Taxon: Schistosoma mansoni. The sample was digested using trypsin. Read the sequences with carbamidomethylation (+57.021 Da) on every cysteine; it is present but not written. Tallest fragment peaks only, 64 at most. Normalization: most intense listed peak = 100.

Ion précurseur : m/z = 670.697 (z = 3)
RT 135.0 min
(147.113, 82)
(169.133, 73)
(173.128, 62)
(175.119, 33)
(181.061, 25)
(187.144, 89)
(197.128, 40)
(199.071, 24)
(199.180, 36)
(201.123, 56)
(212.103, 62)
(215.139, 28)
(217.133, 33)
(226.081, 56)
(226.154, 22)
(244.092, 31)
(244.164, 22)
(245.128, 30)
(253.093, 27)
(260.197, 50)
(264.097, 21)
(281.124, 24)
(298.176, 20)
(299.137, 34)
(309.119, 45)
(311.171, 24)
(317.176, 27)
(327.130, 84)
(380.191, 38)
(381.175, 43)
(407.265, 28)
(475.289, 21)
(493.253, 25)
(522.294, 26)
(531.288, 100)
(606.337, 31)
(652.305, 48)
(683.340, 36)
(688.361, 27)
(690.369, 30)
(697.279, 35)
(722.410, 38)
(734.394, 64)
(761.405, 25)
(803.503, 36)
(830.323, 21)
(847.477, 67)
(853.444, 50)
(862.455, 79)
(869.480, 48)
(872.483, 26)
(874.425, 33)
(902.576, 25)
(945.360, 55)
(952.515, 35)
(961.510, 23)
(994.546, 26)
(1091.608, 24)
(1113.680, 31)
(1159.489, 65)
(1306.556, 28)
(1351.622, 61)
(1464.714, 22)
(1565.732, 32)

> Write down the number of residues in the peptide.
Residue count: 18.

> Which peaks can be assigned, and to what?
147.11 → y1
260.20 → y2
690.37 → y6
761.41 → y7
862.46 → y8
961.51 → y9
683.34 → b5
853.44 → b7
952.52 → b8

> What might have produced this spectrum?
KYYDLLGVPVTATEAEIK
Assignment confidence: confident, 99%
Also possible: none close
Another precursor seems to contribute: ENTVTIDDDHFTVDFIK/3 at m/z 670.32, with b2 244.09, y3 407.27, y4 522.29, y6 722.41, y7 869.48, y11 1351.62